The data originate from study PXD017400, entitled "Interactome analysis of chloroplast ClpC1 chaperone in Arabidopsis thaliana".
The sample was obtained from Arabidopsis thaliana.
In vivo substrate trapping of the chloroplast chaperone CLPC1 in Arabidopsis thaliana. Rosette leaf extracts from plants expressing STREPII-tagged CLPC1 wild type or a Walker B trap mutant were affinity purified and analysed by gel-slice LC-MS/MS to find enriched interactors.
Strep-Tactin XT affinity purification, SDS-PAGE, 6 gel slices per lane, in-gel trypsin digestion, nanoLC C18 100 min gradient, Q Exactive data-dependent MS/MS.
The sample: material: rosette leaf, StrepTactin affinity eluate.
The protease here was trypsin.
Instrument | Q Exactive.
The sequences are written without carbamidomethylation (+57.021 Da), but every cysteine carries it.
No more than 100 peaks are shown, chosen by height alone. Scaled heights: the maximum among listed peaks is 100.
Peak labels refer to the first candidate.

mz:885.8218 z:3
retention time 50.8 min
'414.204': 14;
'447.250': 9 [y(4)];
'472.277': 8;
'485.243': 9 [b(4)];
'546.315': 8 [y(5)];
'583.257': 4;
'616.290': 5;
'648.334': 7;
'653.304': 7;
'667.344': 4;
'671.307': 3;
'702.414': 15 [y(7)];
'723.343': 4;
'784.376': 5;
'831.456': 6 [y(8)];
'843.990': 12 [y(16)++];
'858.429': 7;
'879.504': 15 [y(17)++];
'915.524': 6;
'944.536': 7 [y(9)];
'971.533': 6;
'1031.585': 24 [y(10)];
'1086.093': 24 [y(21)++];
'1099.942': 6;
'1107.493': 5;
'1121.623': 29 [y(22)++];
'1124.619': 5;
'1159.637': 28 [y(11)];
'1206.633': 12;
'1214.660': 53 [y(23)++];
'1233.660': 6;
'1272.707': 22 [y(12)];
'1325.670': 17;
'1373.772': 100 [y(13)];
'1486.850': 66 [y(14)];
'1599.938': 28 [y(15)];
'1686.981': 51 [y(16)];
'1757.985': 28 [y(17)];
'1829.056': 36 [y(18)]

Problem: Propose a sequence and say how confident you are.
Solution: {"NIWANDLAASLITLQSLEGVVGKDK": "99%"}

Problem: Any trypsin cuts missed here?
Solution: Yes, 1: after K23.

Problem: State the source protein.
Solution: 5-methyltetrahydropteroyltriglutamate--homocysteine methyltransferase 2 (MS2, Q9SRV5), residues 297 to 321; it is shared, with other genes numbering 2.

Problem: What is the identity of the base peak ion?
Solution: Identity of m/z 1373.772: y(13) - the last 13 residues (TLQSLEGVVGKDK), charge 1+.

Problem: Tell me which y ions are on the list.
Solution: y4, y5, y7, y8, y9, y10, y11, y12, y13, y14, y15, y16, y17, y18, y21, y22 and y23.